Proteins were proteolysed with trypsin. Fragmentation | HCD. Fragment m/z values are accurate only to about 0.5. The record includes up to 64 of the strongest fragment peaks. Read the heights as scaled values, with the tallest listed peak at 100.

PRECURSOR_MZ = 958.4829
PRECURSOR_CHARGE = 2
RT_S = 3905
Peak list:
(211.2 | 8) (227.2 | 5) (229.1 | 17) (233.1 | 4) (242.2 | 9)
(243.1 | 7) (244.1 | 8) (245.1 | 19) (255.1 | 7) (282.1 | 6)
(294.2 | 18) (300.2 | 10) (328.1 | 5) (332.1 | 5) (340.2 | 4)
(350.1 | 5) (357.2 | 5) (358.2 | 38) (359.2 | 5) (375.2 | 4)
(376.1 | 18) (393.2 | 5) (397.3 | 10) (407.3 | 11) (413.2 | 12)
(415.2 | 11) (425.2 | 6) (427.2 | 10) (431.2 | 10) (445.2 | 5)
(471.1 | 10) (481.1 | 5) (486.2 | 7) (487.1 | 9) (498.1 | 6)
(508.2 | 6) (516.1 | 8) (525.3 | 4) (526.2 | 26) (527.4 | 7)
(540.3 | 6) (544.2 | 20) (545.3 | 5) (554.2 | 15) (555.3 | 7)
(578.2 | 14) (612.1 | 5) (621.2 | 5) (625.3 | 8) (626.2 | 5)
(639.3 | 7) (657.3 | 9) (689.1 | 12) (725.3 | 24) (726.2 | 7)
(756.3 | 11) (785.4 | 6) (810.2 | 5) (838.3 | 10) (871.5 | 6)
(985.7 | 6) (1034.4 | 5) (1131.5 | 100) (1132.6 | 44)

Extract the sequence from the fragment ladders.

Precursor: m/z 958.4829; charge: 2+; neutral mass: 1914.951 Da.

y ions, from the C-terminus, starting at water plus a proton (19.018):
y2 294.2: +275.2 = maybe C(+57.02) + D, or F + K/Q, or K/Q + M(+15.99); order not shown
y3 407.3: +113.1 = L/I
y4 554.2: +146.9 = F
y5 625.3: +71.1 = A
y6 756.3: +131.0 = M
y7 871.5: +115.2 = D
y8 1034.4: +162.9 = Y
y9 1131.5: +97.1 = P
Beyond the last y ion, up to the whole peptide (MH+): 784.5 = a gap that this step does not resolve

b ions, from the N-terminus, starting at a proton (1.007):
b(n) 300.2: +299.2 = maybe L/I + W; order not shown
b(n) 415.2: +115.0 = D
b(n) 544.2: +129.0 = E
b(n) 657.3: +113.1 = L/I
b(n) 785.4: +128.1 = K/Q

These steps get as far as <gap 299.2>DEL(K/Q)PYDMAFL<gap 275.2>, leaving the gaps open. L = Leu or Ile.

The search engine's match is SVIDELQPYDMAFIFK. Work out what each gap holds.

Gap 299.2 -> SVI (299.185)
Gap 275.2 -> FK (275.163)
Peptide mass: 1914.944 Da (calculated).

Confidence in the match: confident, 99%
Matched peaks: 282.1: b3-H2O, 294.2: y2, 300.2: b3, 397.3: b4-H2O, 407.3: y3, 415.2: b4, 516.1: a5, 526.2: b5-H2O, 544.2: b5, 545.3: b5 13C, 554.2: y4, 555.3: y4 13C, 625.3: y5, 639.3: b6-H2O, 657.3: b6, 756.3: y6, 785.4: b7, 871.5: y7, 1034.4: y8, 1131.5: y9, 1132.6: y9 13C